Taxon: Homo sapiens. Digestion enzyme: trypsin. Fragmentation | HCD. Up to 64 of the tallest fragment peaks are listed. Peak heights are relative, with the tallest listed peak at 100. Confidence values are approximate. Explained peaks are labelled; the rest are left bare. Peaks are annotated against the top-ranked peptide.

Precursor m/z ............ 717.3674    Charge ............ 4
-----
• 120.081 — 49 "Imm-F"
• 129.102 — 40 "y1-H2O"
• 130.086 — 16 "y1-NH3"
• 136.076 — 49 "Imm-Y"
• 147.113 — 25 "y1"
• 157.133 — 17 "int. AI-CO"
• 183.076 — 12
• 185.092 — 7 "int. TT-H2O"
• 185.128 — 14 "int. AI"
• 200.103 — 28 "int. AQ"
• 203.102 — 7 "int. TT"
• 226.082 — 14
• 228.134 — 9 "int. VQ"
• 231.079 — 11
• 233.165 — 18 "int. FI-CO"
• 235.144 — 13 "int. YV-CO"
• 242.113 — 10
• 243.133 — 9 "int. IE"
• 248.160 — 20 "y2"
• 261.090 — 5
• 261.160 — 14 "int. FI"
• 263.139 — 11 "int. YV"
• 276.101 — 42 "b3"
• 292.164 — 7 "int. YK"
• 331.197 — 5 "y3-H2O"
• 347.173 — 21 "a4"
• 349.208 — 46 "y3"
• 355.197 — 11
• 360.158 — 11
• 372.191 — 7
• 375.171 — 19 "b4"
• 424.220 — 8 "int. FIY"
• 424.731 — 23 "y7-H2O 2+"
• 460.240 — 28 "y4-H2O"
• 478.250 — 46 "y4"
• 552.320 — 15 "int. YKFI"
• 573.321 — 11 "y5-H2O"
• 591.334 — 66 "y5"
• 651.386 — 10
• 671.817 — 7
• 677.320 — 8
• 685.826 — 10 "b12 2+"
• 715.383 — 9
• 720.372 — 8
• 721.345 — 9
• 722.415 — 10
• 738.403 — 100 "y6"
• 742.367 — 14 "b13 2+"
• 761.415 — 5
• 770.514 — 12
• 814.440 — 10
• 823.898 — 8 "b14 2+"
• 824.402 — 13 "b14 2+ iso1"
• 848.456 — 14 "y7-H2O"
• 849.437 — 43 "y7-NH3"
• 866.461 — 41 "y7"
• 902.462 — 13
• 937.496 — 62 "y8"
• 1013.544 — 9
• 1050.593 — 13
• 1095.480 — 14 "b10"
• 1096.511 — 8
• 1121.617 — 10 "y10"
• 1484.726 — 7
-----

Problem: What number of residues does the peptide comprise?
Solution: Residues: 25.

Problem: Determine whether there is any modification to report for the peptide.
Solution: No, none.

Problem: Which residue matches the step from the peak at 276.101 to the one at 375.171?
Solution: The two peaks differ by 99.070; this matches valine (V), residue mass 99.068.

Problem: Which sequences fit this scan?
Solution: SGMVQTEAQYKFIYVAIAQFIETTK (prob. 90%)